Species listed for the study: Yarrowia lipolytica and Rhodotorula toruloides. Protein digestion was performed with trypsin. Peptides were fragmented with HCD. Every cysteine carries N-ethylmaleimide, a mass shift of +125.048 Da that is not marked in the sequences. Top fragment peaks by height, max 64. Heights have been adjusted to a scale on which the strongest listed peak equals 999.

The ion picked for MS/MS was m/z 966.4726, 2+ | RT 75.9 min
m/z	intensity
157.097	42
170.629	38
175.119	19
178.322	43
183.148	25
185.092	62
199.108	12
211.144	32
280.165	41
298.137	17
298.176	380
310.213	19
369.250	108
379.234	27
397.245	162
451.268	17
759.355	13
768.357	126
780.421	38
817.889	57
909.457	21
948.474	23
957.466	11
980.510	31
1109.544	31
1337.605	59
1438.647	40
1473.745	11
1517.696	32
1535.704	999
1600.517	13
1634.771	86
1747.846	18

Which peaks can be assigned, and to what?
157.097 (a2), 175.119 (y1), 183.148 (int(PI-CO)), 185.092 (b2), 199.108 (int(PT)), 211.144 (int(PI)), 280.165 (b3-H2O), 298.176 (b3), 310.213 (int(PIV)), 369.250 (a4), 379.234 (b4-H2O), 397.245 (b4), 451.268 (y3), 759.355 (y12-H2O++), 768.357 (y12++), 780.421 (y6), 817.889 (y13++), 909.457 (y7), 957.466 (prec-H2O++), 980.510 (y8), 1109.544 (y9), 1337.605 (y10), 1438.647 (y11), 1517.696 (y12-H2O), 1535.704 (y12), 1634.771 (y13), 1747.846 (y14)

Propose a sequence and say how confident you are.
SPIVPTCEAESLEIYR - almost certain

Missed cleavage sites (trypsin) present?
None.

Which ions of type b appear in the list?
b2, b3 and b4.

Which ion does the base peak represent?
The peak at m/z 1535.704 comes from y12, that is, the last 12 residues (PTCEAESLEIYR), charge 1+.

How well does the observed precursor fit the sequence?
Using the theoretical m/z of 966.4746, one obtains an error of -2.1 ppm.